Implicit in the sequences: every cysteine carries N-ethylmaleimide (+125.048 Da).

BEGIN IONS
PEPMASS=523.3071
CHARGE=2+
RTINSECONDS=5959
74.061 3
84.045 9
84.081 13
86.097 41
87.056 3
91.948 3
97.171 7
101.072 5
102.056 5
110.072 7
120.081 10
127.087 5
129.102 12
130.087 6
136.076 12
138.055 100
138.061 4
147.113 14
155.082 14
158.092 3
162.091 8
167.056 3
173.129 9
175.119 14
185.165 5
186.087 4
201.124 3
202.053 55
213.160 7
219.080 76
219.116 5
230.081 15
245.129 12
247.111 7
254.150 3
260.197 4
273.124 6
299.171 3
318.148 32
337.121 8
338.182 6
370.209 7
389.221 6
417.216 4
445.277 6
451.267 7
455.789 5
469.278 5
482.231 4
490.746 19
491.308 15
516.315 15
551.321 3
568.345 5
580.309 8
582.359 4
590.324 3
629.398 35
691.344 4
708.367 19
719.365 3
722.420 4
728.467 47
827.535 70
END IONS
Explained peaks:
84.08  imm(K-NH3)
86.10  imm(L/I)
87.06  imm(N)
129.10  y1-H2O
130.09  y1-NH3
147.11  y1
155.08  b2-CH4SO
158.09  internal-AN-CO
185.17  internal-VL-CO
186.09  internal-AN
213.16  internal-VL
219.08  b2
219.12  internal-M[Oxidation]V-CO
247.11  internal-M[Oxidation]V
254.15  b3-CH4SO
260.20  y2
299.17  internal-LAN
318.15  b3
370.21  internal-LANA
389.22  a4
417.22  b4
445.28  y4
491.31  parent-CH4SO^2
516.32  y5
629.40  y6
722.42  b8-CH4SO
728.47  y7
827.54  y8
Top candidate: AM[Oxidation]VVLANAIK (high)
Modifications: oxidation on M2
Elemental formula: C46H84N12O13S
Monoisotopic mass: 1044.6002 Da
Matched intensity: 54%
Cleavages seen: 7 of 9
Source protein: Leucine-rich PPR motif-containing protein, mitochondrial (bsf, Q9VJ86)
Protein positions: 1334-1343
Precursor neutral mass: 1044.600 Da
Residues whose order the peaks leave open: A1-M2, N7-A8

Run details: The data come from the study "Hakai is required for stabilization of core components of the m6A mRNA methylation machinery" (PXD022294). organism=Drosophila melanogaster. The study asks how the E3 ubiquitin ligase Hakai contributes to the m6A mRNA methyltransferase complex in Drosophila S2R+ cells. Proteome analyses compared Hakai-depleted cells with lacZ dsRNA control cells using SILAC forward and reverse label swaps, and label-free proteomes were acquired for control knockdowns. Sample conditions: strain: S2R+; material: cells; genotype: control knockdown (lacZ dsRNA). Digestion enzyme: trypsin. Spectra were acquired by HCD fragmentation; the instrument was Q Exactive Plus.